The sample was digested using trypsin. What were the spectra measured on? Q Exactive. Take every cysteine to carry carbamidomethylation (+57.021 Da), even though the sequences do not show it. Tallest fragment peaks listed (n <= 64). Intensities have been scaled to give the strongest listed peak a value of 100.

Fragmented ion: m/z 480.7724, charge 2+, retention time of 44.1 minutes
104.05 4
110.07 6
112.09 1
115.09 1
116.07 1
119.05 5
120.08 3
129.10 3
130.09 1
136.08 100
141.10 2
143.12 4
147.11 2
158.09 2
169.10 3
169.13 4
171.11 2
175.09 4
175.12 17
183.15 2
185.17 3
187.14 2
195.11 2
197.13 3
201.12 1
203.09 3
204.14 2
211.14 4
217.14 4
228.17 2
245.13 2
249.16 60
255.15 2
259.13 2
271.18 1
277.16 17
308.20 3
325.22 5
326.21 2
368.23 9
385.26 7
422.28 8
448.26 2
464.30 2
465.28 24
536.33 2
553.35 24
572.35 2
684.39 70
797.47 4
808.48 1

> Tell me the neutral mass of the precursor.
The m/z less the proton mass (1.00728), all multiplied by 2, is 959.530 Da.

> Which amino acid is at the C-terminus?
Arginine [R].

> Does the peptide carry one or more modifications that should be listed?
The answer is no.

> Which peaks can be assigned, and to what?
175.12: y1
385.26: y3
553.35: y5
684.39: y6
797.47: y7
277.16: b2
158.09: y1-NH3
271.18: y2-NH3
368.23: y3-NH3
464.30: y4-H2O
465.28: y4-NH3
249.16: a2
141.10: int AP-CO
169.10: int AP
175.09: int MA-CO
183.15: int PL-CO
195.11: int PP
203.09: int MA
211.14: int PL
217.14: int IM-CO
245.13: int IM
308.20: int PPL
104.05: M immonium
112.09: R-NH3 immonium
136.08: Y immonium

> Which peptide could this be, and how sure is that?
YIMAPPLR
Confidence: 0.98

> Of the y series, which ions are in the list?
y1, y3, y5, y6 and y7.

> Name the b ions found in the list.
b2.

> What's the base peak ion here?
Peak at m/z 136.08, assigned Y immonium: the immonium ion of tyrosine.

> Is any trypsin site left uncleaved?
Missed cleavages: none.